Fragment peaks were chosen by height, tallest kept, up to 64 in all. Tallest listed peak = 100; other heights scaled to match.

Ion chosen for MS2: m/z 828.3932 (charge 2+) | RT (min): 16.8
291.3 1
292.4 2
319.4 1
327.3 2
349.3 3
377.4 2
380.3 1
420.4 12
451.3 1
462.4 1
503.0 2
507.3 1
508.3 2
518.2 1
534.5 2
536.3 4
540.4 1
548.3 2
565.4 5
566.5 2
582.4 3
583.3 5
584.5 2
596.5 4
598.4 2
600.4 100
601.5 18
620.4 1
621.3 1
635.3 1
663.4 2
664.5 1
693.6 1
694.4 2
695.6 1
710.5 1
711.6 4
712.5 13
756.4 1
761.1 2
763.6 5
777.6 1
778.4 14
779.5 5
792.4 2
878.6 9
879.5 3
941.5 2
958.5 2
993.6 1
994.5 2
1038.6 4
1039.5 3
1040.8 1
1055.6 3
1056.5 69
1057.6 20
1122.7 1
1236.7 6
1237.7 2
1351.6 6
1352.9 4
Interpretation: (+304.21)-DNEDYDPQTVR
Match probability: 99%
Could also be: -
Modified residues: an iTRAQ 8-plex tag on the N-terminus
Backbone bonds with an ion: 5 of 10
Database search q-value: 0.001
Observed mass: 1654.772 Da
Peak annotations:
291.3 1 none
292.4 2 none
319.4 1 none
327.3 2 none
349.3 3 y6-H2O^2
377.4 2 none
380.3 1 none
420.4 12 b1
451.3 1 none
462.4 1 none
503.0 2 none
507.3 1 none
508.3 2 none
518.2 1 none
534.5 2 b2
536.3 4 none
540.4 1 none
548.3 2 none
565.4 5 none
566.5 2 none
582.4 3 y5-H2O
583.3 5 y5-NH3
584.5 2 y5-NH3 M+1
596.5 4 none
598.4 2 none
600.4 100 y5
601.5 18 y5 M+1
620.4 1 none
621.3 1 none
635.3 1 none
663.4 2 none
664.5 1 none
693.6 1 none
694.4 2 none
695.6 1 none
710.5 1 none
711.6 4 none
712.5 13 none
756.4 1 none
761.1 2 none
763.6 5 none
777.6 1 none
778.4 14 b4
779.5 5 b4 M+1
792.4 2 none
878.6 9 y7
879.5 3 y7 M+1
941.5 2 b5
958.5 2 none
993.6 1 none
994.5 2 none
1038.6 4 b6-H2O
1039.5 3 none
1040.8 1 none
1055.6 3 none
1056.5 69 b6
1057.6 20 b6 M+1
1122.7 1 none
1236.7 6 y10
1237.7 2 y10 M+1
1351.6 6 none
1352.9 4 none

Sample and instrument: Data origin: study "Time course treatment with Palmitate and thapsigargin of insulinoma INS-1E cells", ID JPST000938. The analysed material came from Rattus rattus. Recorded for this sample: material: INS-1E insulinoma cells; strain: INS-1E. The proteins underwent trypsin digestion. Measured on LTQ Orbitrap Velos (CID). Low-resolution MS/MS; allow 0.5 m/z on fragment masses.